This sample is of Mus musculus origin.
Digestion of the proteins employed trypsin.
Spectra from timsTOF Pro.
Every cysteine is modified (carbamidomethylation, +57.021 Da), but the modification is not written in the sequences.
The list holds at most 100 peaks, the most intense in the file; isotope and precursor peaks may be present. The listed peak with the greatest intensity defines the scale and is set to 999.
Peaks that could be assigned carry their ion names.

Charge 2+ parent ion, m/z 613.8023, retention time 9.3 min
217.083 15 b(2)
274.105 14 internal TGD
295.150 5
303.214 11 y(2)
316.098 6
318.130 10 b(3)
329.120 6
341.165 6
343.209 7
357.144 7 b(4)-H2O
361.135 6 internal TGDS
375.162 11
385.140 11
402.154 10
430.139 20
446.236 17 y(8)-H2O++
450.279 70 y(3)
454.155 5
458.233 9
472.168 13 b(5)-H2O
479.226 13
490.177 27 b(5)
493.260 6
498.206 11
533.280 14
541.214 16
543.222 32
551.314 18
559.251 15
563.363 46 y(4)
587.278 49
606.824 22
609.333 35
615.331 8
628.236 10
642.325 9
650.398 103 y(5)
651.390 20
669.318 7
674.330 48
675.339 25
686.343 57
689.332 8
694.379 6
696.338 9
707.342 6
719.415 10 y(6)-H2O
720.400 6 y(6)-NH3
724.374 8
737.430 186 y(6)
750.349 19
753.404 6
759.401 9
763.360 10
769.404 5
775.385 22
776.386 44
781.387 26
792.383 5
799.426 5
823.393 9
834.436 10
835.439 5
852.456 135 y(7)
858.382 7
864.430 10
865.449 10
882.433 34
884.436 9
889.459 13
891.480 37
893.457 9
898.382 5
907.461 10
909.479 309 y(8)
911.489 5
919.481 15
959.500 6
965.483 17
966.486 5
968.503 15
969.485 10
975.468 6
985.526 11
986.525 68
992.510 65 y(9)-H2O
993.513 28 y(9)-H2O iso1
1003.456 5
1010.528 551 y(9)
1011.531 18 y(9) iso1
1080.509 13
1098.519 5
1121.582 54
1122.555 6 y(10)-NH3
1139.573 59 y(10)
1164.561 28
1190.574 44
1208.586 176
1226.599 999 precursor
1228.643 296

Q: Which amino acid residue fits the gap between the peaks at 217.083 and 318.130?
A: The spacing of 101.047 matches threonine (T), whose residue mass is 101.048.

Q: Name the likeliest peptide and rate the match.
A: SETGDSSIFRK (prob. 99%)

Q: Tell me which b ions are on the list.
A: b2, b3 and b5.

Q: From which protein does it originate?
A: Signal-induced proliferation-associated 1-like protein 1 (Sipa1l1, Q8C0T5), residues 288 to 298.